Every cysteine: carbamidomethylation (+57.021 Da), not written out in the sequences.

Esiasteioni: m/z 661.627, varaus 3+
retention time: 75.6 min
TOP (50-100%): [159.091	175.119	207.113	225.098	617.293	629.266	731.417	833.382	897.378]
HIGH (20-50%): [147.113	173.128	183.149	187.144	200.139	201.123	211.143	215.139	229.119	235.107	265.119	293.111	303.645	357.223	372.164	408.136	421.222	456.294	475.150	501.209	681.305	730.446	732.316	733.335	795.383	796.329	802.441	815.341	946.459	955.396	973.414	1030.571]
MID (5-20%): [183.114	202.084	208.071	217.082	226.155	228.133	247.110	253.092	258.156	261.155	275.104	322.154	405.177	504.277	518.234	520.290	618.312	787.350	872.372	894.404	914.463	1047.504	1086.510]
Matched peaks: no assignments
Candidates: none found

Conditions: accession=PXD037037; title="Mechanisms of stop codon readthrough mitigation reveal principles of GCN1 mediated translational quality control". The study covers Caenorhabditis elegans and Homo sapiens. The protein sample was treated with trypsin for digestion. Instrument: Q Exactive HF (fragmentation by HCD).